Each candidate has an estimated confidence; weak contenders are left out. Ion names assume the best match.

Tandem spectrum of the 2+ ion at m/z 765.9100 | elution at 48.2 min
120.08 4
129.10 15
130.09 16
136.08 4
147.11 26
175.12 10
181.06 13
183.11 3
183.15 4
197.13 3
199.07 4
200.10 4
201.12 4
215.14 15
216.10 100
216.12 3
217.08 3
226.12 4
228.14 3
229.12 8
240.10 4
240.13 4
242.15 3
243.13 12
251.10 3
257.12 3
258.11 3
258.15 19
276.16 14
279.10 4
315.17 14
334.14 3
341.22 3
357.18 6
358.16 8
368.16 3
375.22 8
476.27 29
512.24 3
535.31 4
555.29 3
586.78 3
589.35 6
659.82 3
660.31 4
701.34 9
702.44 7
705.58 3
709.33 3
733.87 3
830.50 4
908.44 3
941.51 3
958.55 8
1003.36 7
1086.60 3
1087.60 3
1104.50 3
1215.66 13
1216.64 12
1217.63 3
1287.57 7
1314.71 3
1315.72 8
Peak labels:
y1: 147.11
y2: 276.16
y3: 375.22
y4: 476.27
y5: 589.35
y6: 702.44
y7: 830.50
y8: 958.55
y9: 1087.60
y10: 1216.64
y11: 1315.72
b2: 216.10
b3: 315.17
y1-H2O: 129.10
y1-NH3: 130.09
y2-H2O: 258.15
b2-NH3: 199.07
int(TV-H2O): 183.11
int(IT-H2O): 197.13
int(TV): 201.12
int(IT): 215.14
int(QV): 228.14
int(VE): 229.12
int(QL): 242.15
int(QQ): 257.12
int(Q[Deamidated]Q): 258.11
int(QVE): 357.18
int(VEQ[Deamidated]): 358.16
Peptide: SQVEQ[Deamidated]QQLITVEK, probability 75% / SQVEQQQLITVEK with an M+1 precursor, probability 20%
Organism: Homo sapiens

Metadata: Organism: Homo sapiens. The sample: material: erythroid cells differentiated from umbilical cord blood; fraction: SCX fraction 1; method: label-free, Q Exactive. Peptides were produced with trypsin as the protease. Fragmentation was done with HCD.